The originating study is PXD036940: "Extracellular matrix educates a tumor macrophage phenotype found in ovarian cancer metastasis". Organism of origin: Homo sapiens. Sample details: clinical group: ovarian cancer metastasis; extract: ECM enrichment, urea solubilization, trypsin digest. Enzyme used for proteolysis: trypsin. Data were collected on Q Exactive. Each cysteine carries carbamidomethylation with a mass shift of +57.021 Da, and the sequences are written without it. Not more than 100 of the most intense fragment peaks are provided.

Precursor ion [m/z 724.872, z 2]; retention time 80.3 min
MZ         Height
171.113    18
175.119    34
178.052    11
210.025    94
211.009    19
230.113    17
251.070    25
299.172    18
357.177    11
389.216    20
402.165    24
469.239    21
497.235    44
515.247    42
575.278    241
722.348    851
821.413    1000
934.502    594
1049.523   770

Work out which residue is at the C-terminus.
Arginine, R.

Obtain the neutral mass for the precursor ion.
1447.729 Da; that is (m/z − 1.00728) times 2.

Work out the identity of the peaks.
171.113 -> b2 | 175.119 -> y1 | 230.113 -> internal TQ | 357.177 -> internal QDI | 389.216 -> y3 | 402.165 -> internal GTQD | 497.235 -> b5-H2O | 515.247 -> b5 | 575.278 -> y5 | 722.348 -> y6 | 821.413 -> y7 | 934.502 -> y8 | 1049.523 -> y9

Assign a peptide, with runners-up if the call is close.
* IGTQDIVFGEVDR	99%